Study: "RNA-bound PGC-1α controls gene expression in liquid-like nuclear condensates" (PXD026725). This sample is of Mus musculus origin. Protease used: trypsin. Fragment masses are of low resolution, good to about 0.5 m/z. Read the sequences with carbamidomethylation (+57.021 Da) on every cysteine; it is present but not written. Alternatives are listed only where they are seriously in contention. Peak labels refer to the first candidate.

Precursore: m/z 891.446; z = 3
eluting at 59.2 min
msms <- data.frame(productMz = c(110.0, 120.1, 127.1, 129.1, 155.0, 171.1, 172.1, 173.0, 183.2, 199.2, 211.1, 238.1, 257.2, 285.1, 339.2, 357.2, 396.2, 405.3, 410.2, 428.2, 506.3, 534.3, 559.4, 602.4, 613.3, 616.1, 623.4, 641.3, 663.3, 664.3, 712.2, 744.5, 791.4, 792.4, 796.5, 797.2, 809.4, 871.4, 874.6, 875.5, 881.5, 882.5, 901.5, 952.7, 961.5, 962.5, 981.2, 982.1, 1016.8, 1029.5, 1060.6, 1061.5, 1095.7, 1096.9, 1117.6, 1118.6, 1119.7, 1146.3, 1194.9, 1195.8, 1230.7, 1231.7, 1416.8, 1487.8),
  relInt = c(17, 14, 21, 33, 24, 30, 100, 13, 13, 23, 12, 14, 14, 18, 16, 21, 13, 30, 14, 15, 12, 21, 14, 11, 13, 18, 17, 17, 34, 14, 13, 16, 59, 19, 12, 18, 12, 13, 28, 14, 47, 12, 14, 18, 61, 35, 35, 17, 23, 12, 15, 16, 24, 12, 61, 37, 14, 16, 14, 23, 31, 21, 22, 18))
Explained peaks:
172.1 → b2
961.5 → y8
1117.6 → y10
791.4 → y6
1118.6 → y10 M+1
962.5 → y8 M+1
981.2 → y19^2+
663.3 → y5
1230.7 → y11
405.3 → y3
874.6 → y16^2+
155.0 → b2-NH3
1095.7 → y22^2+
1016.8 → y20^2+
1416.8 → y13
534.3 → y4
1231.7 → y11 M+1
792.4 → y6 M+1
616.1 → y11^2+
952.7 → y18^2+
285.1 → b3
1487.8 → y14
623.4 → b7-H2O
641.3 → b7
1061.5 → b23-NH3^2+ or b23-H2O^2+
1146.3 → y23^2+
744.5 → y14^2+
1060.6 → y9
664.3 → y5 M+1
1194.9 → y24^2+
559.4 → y10^2+
257.2 → a3
613.3 → a7
396.2 → y6^2+
809.4 → b10-NH3 or y15^2+
Interpretation: GNLPTGTAGGVMEAGELGVAVKEETRE 99%
Mods: none
Molecular formula: C111H186N32O42S
Monoisotopic mass: 2671.3123 Da
Matched intensity: 65%
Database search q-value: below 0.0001
Protein match: Transcription factor ETV6 (Etv6, P97360)
Precursor neutral mass: 2671.316 Da